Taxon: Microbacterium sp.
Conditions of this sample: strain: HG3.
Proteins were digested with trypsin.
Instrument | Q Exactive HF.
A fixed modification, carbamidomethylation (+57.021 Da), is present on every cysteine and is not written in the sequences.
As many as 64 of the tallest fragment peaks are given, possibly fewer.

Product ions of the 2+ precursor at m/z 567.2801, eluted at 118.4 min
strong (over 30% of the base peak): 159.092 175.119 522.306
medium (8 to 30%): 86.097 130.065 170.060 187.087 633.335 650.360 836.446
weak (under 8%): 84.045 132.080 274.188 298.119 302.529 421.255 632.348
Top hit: (pyro)-QWWQTFVR
Estimated probability: 0.99
Also possible: none
Modifications: cyclisation to pyroglutamate on the N-terminus
Explained intensity: 74%
Backbone bonds with an ion: 6 of 7
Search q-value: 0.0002
Neutral mass: 1132.546 Da
Order taken from the database: Q1-W2
Annotated peaks: 84.045 a1+, 159.092 W immonium, 175.119 y1+, 274.188 y2+, 298.119 b2+, 421.255 y3+, 522.306 y4+, 632.348 y5-H2O+, 633.335 y5-NH3+, 650.360 y5+, 836.446 y6+